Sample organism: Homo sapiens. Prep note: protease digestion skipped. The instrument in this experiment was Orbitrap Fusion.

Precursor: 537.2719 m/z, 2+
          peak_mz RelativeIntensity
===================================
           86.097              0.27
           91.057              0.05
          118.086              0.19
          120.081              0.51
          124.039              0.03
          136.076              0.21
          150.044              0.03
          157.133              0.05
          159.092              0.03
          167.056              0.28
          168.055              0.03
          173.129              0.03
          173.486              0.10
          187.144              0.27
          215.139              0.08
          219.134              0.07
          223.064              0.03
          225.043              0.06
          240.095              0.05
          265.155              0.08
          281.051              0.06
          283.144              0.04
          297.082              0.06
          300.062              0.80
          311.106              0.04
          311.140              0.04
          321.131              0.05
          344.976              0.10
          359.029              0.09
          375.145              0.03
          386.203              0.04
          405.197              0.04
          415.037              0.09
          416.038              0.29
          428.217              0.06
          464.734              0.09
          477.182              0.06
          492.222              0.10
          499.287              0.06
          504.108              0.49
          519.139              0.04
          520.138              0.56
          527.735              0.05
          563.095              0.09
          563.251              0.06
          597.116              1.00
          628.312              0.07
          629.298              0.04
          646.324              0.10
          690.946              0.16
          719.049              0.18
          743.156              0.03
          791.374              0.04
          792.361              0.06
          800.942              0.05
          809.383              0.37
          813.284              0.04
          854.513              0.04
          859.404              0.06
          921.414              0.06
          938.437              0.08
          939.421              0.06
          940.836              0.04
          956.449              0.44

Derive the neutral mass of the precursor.
From (m/z − 1.00728) × 2 we get 1072.529 Da.

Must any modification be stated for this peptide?
Yes. Present: oxidation on M6.

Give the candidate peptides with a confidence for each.
TLNGLM[+15.9949]YFV (0.99)

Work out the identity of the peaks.
L/I immonium 86.097, y1 118.086, F immonium 120.081, Y immonium 136.076, a2 187.144, b2 215.139, y2 265.155, b4 386.203, y3 428.217, b5 499.287, b6-18 628.312, b6-17 629.298, b6 646.324, b7-18 791.374, b7-17 792.361, b7 809.383, y7 859.404, b8-18 938.437, b8-17 939.421, b8 956.449

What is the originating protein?
Kelch-like protein 21 (KLHL21, Q9UJP4), residues 467 to 475.